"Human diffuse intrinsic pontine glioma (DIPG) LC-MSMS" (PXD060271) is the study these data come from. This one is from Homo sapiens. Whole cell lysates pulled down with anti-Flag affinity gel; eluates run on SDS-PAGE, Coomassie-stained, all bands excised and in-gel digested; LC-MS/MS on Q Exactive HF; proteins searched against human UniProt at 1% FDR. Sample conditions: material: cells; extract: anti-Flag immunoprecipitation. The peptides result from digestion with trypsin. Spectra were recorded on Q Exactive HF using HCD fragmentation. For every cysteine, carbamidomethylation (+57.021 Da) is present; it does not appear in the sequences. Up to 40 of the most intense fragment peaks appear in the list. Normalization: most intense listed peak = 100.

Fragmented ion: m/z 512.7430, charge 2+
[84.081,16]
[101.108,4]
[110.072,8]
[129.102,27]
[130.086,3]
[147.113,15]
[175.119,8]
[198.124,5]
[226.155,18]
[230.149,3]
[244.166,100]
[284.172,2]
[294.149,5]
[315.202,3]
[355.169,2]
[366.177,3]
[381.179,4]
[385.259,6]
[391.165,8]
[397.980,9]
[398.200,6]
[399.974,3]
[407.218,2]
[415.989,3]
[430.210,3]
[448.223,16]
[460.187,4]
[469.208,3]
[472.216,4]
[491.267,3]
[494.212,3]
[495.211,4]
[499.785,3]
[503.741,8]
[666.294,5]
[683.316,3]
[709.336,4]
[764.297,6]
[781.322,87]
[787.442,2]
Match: RGEEGHDPK, probability 0.98
Mods: none
Chemical formula: C41H65N15O16
Calculated mass: 1023.4734 Da
Precursor error: -1.9 ppm
Explained intensity: 73%
Backbone bonds with an ion: 4 of 8
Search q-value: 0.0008
Protein: Heterogeneous nuclear ribonucleoprotein A3 (HNRNPA3, P51991)
Position in protein: 21-29
Organism: Homo sapiens
Neutral mass: 1023.471 Da
Order taken from the database: R1-E4, G5-H6
Peak identities: 147.113 (y1) | 244.166 (y2) | 472.216 (b4) | 666.294 (b6) | 781.322 (b7) | 391.165 (b7++) | 129.102 (y1-H2O) | 130.086 (y1-NH3) | 226.155 (y2-H2O) | 764.297 (b7-NH3) | 503.741 (prec-H2O++) | 84.081 (immonium K-NH3) | 101.108 (immonium K) | 110.072 (immonium H)